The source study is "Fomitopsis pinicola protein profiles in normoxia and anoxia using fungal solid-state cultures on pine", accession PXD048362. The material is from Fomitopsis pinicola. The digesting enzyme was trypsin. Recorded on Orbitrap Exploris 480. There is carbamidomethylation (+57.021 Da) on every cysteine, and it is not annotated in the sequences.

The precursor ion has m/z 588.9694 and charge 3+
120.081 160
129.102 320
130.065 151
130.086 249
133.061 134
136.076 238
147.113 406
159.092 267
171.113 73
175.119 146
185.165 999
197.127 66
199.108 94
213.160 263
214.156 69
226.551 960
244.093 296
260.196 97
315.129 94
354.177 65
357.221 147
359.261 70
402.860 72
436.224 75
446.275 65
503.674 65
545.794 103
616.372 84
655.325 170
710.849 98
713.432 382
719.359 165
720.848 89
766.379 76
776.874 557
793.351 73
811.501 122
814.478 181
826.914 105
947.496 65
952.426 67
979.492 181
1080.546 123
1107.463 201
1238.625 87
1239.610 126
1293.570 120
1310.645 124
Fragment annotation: 147.113 -> y1, 260.196 -> y2, 446.275 -> y3, 947.496 -> y7, 1238.625 -> y9, 655.325 -> y10++, 719.359 -> y11++, 776.874 -> y12++, 213.160 -> b2, 129.102 -> y1-H2O, 130.086 -> y1-NH3, 710.849 -> y11-NH3++, 185.165 -> a2, 244.093 -> int DQ, 315.129 -> int DQA, 136.076 -> imm. Y, 159.092 -> imm. W
Possible identities:
* LVDQAYQDRTEWIK (99%)
Modifications: none | Formula: C79H121N21O25 | Monoisotopic mass: 1763.8842 Da | Share of listed intensity explained: 50% | Cleavages seen: 8 of 13 | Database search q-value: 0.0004 | Observed mass: 1763.886 Da